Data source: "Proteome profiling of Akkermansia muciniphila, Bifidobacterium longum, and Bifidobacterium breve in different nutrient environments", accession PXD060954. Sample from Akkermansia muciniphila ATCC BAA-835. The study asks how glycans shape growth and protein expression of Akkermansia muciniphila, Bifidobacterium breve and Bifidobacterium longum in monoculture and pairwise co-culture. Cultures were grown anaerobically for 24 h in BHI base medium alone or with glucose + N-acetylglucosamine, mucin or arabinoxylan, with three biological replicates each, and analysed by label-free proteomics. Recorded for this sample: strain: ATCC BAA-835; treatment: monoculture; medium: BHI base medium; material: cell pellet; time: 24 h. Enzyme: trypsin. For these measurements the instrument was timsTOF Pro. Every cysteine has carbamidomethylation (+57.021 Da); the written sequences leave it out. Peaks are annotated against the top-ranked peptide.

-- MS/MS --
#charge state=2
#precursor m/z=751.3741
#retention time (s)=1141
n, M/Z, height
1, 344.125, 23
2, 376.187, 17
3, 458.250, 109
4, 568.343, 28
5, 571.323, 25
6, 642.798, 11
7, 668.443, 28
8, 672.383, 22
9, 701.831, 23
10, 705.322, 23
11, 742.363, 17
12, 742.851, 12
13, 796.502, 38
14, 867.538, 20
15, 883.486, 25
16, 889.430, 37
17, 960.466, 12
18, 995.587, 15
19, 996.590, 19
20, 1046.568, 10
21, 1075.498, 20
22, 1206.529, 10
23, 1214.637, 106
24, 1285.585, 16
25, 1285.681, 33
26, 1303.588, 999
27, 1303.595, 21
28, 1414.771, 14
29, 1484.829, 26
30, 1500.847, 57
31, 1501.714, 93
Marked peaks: y(3) +PWR at 458.25, y(5) +TI at 672.38, y(7) +GC at 889.43, y(8) +A at 960.47, y(9) +D at 1075.50, y(10) +M at 1206.53, y(11) +P at 1303.60, y(12)^2+ +V at 701.83, y(11)-H2O at 1285.59, precursor-H2O^2+ at 742.36, precursor-NH3^2+ at 742.85
Possible sequences:
* VVPMDAGCTIPWR (confidence 90%)
Monoisotopic mass: 1500.7217 Da
Precursor mass error: +7.9 ppm
Explained intensity: 16%
Backbone bonds with an ion: 8 of 12
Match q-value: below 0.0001
Species: Akkermansia muciniphila
Measured neutral mass: 1500.734 Da
Order taken from the database: G7-C8, T9-I10, P11-R13
Apparently also in the isolation window: FVEEQAGAPILLGR (2+), giving b(3) at 376.19, y(6) at 668.44, y(8) at 796.50, y(9) at 867.54